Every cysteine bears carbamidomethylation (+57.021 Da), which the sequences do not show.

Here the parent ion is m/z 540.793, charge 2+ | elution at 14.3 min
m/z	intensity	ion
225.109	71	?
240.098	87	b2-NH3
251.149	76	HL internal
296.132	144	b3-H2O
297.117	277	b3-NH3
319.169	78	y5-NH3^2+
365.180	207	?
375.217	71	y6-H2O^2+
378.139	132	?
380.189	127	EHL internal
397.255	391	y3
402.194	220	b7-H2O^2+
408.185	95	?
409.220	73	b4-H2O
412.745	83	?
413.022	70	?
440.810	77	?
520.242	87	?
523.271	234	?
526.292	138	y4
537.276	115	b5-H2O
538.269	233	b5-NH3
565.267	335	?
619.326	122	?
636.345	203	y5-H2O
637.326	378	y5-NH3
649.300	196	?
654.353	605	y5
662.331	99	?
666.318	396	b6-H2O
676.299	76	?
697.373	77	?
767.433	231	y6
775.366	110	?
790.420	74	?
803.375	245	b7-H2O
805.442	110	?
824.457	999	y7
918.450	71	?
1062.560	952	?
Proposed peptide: QQGIQEHLK - 99%
Modified residues: none
Bond coverage: 5 of 8
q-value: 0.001
Source protein: Transducin-like enhancer protein 6 (TLE6, A0AAA9ST08)
Position in protein: 46-54
Organism: Bos taurus
Precursor neutral mass: 1079.571 Da
Cleavage: one end was not made by the enzyme

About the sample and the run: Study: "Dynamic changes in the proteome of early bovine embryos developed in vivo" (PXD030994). The origin of the sample is Bos taurus. Proteins were subjected to digestion with trypsin. Instrument = timsTOF Pro.